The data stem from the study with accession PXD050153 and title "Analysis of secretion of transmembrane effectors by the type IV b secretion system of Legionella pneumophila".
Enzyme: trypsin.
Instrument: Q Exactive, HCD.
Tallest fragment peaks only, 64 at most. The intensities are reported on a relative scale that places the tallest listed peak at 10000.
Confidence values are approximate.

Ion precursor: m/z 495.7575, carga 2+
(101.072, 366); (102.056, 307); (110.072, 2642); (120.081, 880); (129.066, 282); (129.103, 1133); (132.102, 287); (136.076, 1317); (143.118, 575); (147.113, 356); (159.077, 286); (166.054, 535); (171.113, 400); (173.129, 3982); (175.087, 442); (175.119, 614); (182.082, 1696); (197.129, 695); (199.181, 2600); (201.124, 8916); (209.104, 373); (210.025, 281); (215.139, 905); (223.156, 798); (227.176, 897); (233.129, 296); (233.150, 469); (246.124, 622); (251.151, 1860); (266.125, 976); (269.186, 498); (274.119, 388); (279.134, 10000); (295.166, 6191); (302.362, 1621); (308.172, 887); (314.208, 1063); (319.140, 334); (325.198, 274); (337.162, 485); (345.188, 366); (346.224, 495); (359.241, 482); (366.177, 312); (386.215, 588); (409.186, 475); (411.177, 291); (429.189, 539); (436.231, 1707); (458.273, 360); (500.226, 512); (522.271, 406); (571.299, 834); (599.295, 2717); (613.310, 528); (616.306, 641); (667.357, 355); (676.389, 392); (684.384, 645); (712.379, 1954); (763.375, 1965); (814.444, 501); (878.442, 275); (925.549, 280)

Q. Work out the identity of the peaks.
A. 182.082 -> y1 +Y; 279.134 -> y2 +P; 171.113 -> b2 +VA; 308.172 -> b3 +H; 436.231 -> b4 +Q; 599.295 -> b5 +Y; 712.379 -> b6 +L; 143.118 -> a2; 571.299 -> a5; 684.384 -> a6; 337.162 -> int AHQ; 429.189 -> int HQY; 500.226 -> int AHQY; 101.072 -> imm. Q; 110.072 -> imm. H; 136.076 -> imm. Y

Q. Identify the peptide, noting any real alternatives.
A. VAHQYLPY
Est. probability: 0.98
Other possibilities: none close

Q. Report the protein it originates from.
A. 3-deoxy-D-manno-octulosonic acid transferase (JBK99_06770, A0AAN5Q399), residues 100 to 107; it is shared, with other genes numbering 5.

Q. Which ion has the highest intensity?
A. The identity of the m/z 279.134 peak is y2: the last 2 residues (PY), charge 1+.